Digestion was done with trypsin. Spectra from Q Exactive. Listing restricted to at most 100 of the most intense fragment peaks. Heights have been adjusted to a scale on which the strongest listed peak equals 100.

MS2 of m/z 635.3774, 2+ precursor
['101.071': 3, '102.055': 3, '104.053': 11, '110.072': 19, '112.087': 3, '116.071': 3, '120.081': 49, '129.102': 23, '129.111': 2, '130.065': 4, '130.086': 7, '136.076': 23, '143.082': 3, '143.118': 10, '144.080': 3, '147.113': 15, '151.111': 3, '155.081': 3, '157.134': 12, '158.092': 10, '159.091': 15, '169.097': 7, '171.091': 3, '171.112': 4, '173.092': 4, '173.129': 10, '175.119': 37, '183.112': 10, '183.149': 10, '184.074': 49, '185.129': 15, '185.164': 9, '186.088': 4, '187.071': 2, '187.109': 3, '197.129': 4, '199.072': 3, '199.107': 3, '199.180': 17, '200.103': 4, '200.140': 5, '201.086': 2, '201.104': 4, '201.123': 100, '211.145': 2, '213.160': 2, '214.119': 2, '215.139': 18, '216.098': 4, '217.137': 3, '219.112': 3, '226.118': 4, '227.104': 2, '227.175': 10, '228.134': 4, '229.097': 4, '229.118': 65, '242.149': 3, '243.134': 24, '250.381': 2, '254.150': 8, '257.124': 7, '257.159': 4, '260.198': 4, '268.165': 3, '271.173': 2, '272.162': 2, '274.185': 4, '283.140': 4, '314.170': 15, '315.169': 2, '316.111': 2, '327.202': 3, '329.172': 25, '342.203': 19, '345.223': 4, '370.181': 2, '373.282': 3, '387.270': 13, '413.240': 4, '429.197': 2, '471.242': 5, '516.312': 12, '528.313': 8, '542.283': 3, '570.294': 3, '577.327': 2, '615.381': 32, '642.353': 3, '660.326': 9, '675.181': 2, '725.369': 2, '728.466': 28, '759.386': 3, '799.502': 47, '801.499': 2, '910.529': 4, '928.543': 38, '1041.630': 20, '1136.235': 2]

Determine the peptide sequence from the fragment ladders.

Precursor m/z 635.3774, charge 2+, neutral mass 1268.740 Da.

y ladder as read from the C-terminus, with water plus a proton (19.018) as the base:
y1 175.119: +156.101 = R
y2 274.185: +99.066 = V
y3 387.270: +113.085 = L/I
y4 516.312: +129.042 = E
y5 615.381: +99.069 = V
y6 728.466: +113.085 = L/I
y7 799.502: +71.036 = A
y8 928.543: +129.041 = E
y9 1041.630: +113.087 = L/I
Subtract the last y ion from the whole peptide (MH+): 228.12 = possibly D + L/I, or E + V

The b series is read from the N-terminus and starts from a proton (1.007):
b2 229.118: +228.111 = possibly D + L/I, or E + V, or M + P
b3 342.203: +113.085 = L/I
b4 471.242: +129.039 = E
b5 542.283: +71.041 = A

The steps fix <gap 228.111>LEALVELVR, where a mass stands for residues that they leave open. L is written for L/I.

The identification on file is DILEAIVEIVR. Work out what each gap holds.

228.111 = DI (calculated 228.111)
Calculated mass 1268.734 Da; observed 1268.740 Da.

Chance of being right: 99%
Fragment annotation:
175.119	y1 +R
274.185	y2 +V
387.270	y3 +I
516.312	y4 +E
615.381	y5 +V
728.466	y6 +I
799.502	y7 +A
928.543	y8 +E
1041.630	y9 +L
229.118	b2 +DI
342.203	b3 +L
471.242	b4 +E
542.283	b5 +A
158.092	y1-NH3
257.159	y2-NH3
910.529	y8-H2O
201.123	a2
157.134	int AI-CO
173.092	int EA-CO
185.129	int AI
185.164	int IV-CO
199.180	int IL-CO
201.086	int EA
213.160	int IV
215.139	int LE-CO
227.175	int IL
243.134	int LE
314.170	int LEA
413.240	int EAIV
102.055	imm E
112.087	imm R-NH3